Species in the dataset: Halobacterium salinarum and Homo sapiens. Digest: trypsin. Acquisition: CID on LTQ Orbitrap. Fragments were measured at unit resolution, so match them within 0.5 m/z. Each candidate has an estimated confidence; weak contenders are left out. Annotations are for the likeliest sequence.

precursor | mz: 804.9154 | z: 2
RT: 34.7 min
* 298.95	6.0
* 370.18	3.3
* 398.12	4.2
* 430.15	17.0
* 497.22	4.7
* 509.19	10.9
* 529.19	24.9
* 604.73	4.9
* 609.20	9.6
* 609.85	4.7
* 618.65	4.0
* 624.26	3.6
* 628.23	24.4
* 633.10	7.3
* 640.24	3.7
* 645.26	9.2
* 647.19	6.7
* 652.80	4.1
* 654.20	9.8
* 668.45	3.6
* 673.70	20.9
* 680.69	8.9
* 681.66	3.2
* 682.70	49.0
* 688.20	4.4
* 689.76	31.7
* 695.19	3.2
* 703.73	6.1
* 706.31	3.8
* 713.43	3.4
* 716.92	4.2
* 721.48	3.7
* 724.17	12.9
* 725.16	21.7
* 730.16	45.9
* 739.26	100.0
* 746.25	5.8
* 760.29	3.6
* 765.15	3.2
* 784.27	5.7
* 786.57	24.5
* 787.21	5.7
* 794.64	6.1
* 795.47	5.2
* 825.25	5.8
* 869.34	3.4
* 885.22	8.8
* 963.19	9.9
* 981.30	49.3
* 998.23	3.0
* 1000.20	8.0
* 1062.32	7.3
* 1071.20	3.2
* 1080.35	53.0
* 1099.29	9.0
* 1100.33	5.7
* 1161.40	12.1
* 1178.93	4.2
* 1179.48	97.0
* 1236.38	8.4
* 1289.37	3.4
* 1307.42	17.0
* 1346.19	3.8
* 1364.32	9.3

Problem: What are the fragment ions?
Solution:
y5 430.15
y6 +V 529.19
y7 +V 628.23
y9 +GV 784.27
y10 +T 885.22
b6 609.20
b7 +D 724.17
b8 +T 825.25
b10 +GV 981.30
b11 +V 1080.35
b12 +V 1179.48
b13 +G 1236.38
b14 +A 1307.42
b14 2+ 654.20
b15 2+ +G 682.70
b16 2+ +L 739.26
b10-H2O 963.19
b11-H2O 1062.32
b12-H2O 1161.40
b15-H2O 2+ 673.70

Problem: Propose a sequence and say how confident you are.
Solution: EHAEAADTGVVVGAGLL (prob. 99%)

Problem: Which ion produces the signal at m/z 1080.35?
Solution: That peak, m/z 1080.35, is b11: the first 11 residues (EHAEAADTGVV), charge 1+.

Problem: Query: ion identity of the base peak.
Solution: Ion b16 2+ is the peak at m/z 739.26: the first 16 residues (EHAEAADTGVVVGAGL), charge 2+.

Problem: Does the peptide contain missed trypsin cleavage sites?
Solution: No missed sites.

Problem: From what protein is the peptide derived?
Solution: Flavin-dependent pyridine nucleotideoxidoreductase (noxA, Q9HP48, Halobacterium salinarum), residues 138 to 154.